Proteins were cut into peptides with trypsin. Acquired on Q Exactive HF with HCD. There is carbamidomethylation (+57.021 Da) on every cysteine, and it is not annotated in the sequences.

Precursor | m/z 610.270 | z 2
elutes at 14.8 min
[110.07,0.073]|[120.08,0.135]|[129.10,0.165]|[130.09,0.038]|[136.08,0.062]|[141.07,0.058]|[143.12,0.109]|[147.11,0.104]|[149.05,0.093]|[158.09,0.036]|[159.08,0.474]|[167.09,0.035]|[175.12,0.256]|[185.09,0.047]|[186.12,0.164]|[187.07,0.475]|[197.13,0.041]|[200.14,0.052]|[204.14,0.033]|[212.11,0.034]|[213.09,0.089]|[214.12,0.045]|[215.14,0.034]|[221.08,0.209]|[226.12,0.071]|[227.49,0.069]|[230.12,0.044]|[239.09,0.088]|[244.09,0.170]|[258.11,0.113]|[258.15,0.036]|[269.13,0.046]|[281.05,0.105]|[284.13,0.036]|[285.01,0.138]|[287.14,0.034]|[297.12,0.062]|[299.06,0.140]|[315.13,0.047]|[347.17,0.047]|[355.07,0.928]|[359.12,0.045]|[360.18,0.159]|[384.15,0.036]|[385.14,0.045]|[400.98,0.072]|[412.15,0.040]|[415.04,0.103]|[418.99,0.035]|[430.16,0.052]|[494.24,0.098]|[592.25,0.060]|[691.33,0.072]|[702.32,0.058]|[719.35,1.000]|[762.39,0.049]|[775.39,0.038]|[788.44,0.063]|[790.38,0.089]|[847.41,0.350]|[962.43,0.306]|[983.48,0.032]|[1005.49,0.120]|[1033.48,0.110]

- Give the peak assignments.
  175.12 = y1 +R; 347.17 = y3 +GD; 494.24 = y4 +F; 719.35 = y6 +PQ; 360.18 = y6(2+); 790.38 = y7 +A; 847.41 = y8 +G; 962.43 = y9 +D; 1033.48 = y10 +A; 187.07 = b2 +DA; 258.11 = b3 +A; 430.16 = b5 +DG; 158.09 = y1-17; 702.32 = y6-17; 412.15 = b5-18; 159.08 = a2; 230.12 = a3; 226.12 = int. PQ; 244.09 = int. ADG; 315.13 = int. AADG; 120.08 = immonium F

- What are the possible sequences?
  DAADGAPQFGDR [secure, 99%]

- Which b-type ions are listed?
  b2, b3 and b5.